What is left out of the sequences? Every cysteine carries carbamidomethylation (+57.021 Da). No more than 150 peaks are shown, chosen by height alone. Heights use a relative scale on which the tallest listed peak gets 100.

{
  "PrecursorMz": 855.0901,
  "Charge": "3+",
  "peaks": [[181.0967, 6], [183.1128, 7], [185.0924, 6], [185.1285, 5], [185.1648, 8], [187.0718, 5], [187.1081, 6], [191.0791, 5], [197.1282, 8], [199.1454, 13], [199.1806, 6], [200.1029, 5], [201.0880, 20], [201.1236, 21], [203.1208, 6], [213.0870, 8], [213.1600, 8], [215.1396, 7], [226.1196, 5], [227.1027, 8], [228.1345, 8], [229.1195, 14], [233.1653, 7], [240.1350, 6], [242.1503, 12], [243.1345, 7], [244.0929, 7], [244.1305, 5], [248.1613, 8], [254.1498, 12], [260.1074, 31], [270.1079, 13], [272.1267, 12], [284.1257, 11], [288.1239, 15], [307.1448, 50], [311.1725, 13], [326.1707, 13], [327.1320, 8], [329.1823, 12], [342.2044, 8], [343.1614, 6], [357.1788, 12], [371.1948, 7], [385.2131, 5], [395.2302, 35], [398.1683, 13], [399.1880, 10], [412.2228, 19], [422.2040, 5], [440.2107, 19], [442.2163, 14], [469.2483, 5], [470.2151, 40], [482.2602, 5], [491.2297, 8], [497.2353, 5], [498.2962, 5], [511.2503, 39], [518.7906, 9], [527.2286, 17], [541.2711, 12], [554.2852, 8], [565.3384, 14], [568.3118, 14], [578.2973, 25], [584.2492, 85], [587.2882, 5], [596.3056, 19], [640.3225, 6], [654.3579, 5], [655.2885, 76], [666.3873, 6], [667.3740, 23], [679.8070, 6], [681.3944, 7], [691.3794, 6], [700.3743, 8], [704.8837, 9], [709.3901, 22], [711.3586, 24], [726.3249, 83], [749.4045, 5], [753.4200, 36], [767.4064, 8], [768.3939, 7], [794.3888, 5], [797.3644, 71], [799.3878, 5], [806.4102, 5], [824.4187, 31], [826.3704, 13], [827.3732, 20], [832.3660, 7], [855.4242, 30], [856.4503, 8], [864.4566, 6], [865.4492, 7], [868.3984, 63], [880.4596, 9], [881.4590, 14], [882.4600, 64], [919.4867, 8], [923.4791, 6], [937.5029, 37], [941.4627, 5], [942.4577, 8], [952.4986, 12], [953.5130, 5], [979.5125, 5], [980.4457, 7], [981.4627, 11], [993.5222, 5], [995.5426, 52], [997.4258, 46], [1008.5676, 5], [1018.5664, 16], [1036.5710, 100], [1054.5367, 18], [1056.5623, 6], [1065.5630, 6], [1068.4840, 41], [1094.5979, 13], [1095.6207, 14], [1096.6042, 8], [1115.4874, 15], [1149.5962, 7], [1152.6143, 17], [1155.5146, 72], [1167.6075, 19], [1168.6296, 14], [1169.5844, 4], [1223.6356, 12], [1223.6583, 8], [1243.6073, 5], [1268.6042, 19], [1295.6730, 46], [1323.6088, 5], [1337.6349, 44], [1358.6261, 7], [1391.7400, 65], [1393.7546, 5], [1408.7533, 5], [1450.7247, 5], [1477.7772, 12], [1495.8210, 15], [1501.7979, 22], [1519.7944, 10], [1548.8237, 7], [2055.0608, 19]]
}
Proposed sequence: GPDGIGVIDLVMQLSAEAAAAGGYCK
Confidence in the match: 99%
Other possibilities: none
Chemical formula: C110H179N29O37S2
Calculated mass: 2562.2458 Da
Error: +1.0 ppm
Share of listed intensity explained: 54%
Observed mass: 2562.248 Da
Ion assignments: 183.1128 (internal LS-H2O), 185.0924 (internal PD-CO), 185.1648 (internal VI-CO), 200.1029 (internal AAG), 201.0880 (internal AE), 201.1236 (internal LS), 213.0870 (internal PD), 213.1600 (internal VI), 228.1345 (internal GIG), 229.1195 (internal ID), 242.1503 (internal QL), 260.1074 (internal MQ), 270.1079 (b3+), 272.1267 (internal AEA), 307.1448 (y2+), 311.1725 (internal QLS-H2O), 327.1320 (b4+), 329.1823 (internal QLS), 342.2044 (internal IDL), 343.1614 (internal DGIG), 399.1880 (y8++), 412.2228 (a5+), 422.2040 (b5-H2O+), 440.2107 (b5+), 470.2151 (y3+), 497.2353 (b6+), 527.2286 (y4+), 568.3118 (a7+), 578.2973 (b7-H2O+), 584.2492 (y5+), 596.3056 (b7+), 655.2885 (y6+), 681.3944 (a8+), 691.3794 (b8-H2O+), 709.3901 (b8+), 726.3249 (y7+), 797.3644 (y8+), 806.4102 (b9-H2O+), 824.4187 (b9+), 868.3984 (y9+), 919.4867 (b10-H2O+), 937.5029 (b10+), 1018.5664 (b11-H2O+), 1036.5710 (b11+), 1068.4840 (y11+), 1149.5962 (b12-H2O+), 1155.5146 (y12+), 1167.6075 (b12+), 1268.6042 (y13+), 1295.6730 (b13+), 1391.7400 (b14-NH3+), 1408.7533 (b14+), 1477.7772 (b15-H2O+), 1548.8237 (b16-H2O+)

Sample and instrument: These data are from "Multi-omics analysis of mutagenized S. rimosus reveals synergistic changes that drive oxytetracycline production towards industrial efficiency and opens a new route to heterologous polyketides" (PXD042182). The sample is from Streptomyces rimosus subsp. rimosus. Recorded for this sample: material: cells. Enzyme: trypsin. Instrument for these spectra: Q Exactive HF. Where isotope peaks gave a fragment's charge, it was converted to its singly charged m/z.